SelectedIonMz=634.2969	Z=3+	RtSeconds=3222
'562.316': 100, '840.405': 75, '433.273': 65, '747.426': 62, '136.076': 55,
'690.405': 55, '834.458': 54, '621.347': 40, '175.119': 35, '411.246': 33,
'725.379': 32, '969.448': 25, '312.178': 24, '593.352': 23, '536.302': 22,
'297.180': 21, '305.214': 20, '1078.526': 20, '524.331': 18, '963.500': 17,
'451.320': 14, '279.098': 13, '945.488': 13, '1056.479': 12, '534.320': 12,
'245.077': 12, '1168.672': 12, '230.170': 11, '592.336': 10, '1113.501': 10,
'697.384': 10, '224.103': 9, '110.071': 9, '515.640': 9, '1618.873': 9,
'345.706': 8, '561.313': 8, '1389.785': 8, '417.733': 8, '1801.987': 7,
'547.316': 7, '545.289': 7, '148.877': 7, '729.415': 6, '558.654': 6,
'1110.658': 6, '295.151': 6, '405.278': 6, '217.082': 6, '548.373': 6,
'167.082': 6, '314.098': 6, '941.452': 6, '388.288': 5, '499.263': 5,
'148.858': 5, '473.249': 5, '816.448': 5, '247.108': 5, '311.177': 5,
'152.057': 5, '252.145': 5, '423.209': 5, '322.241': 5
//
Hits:
#1 (tmtpro)-QEYDESGPS(ph)IVHR (99%)
Modifications: a TMTpro tag on the N-terminus and phosphorylation on S9; Chemical formula: C72[13C]7H123N20[15N]2O30P; Precursor mass error: +0.0 ppm; Matched intensity: 76%; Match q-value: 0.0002; Measured neutral mass: 1899.869 Da; Order not shown by the fragments: P8-S9
Fragment annotation: [(175.119, "y1"), (312.178, "y2"), (411.246, "y3"), (524.331, "y4"), (423.209, "y7 2+"), (433.273, "b1"), (562.316, "b2"), (725.379, "b3"), (840.405, "b4"), (969.448, "b5"), (1056.479, "b6"), (1113.501, "b7"), (295.151, "y2-NH3"), (593.352, "y5-H3PO4"), (297.180, "y5-H3PO4 2+"), (690.405, "y6-H3PO4"), (345.706, "y6-H3PO4 2+"), (747.426, "y7-H3PO4"), (834.458, "y8-H3PO4"), (417.733, "y8-H3PO4 2+"), (963.500, "y9-H3PO4"), (1078.526, "y10-H3PO4"), (545.289, "b2-NH3"), (405.278, "a1"), (534.320, "a2"), (697.384, "a3"), (941.452, "a5"), (217.082, "internal ES"), (245.077, "internal DE"), (279.098, "internal YD"), (110.071, "imm. H"), (136.076, "imm. Y"), (305.214, "whole tag")]

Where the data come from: The sample derives from Mus musculus. Experimental condition: material: chondrocytes; extract: phosphopeptide enriched (Fe-NTA); fraction: 03. The peptides come from proteins digested with trypsin. Acquisition instrument: Orbitrap Fusion Lumos.